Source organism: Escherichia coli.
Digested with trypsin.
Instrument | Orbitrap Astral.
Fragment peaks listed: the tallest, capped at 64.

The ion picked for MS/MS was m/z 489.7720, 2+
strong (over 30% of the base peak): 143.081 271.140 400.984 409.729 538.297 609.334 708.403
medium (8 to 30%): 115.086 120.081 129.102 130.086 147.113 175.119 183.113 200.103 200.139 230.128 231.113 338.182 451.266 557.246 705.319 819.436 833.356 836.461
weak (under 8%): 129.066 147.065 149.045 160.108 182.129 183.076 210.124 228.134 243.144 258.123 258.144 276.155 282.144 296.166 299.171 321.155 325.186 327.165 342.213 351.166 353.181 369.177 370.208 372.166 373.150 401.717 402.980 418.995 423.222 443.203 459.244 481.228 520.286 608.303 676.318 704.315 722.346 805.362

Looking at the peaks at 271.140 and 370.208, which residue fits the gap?
The spacing of 99.068 matches valine (V), whose residue mass is 99.068.

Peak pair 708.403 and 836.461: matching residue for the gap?
Subtraction gives 128.058, which matches the residue mass of glutamine (Q) (128.059).

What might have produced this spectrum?
AAQVASLYR
Confidence: 0.99

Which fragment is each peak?
175.119 -> y1, 338.182 -> y2, 451.266 -> y3, 538.297 -> y4, 609.334 -> y5, 708.403 -> y6, 836.461 -> y7, 143.081 -> b2, 271.140 -> b3, 370.208 -> b4, 321.155 -> y2-NH3, 520.286 -> y4-H2O, 296.166 -> y5-H2O++, 819.436 -> y7-NH3, 409.729 -> y7-H2O++, 353.181 -> b4-NH3, 115.086 -> a2, 243.144 -> a3, 342.213 -> a4, 200.103 -> int AQ, 200.139 -> int QV-CO, 228.134 -> int QV, 258.144 -> int VAS, 299.171 -> int AQV

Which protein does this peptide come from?
Protein-methionine-sulfoxide reductase catalytic subunit MsrP (msrP, P76342), residues 318 to 326.

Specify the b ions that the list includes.
b2, b3 and b4.

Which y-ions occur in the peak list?
y1, y2, y3, y4, y5, y6 and y7.

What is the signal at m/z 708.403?
m/z 708.403 is labelled y6, which refers to the last 6 residues (VASLYR), charge 1+.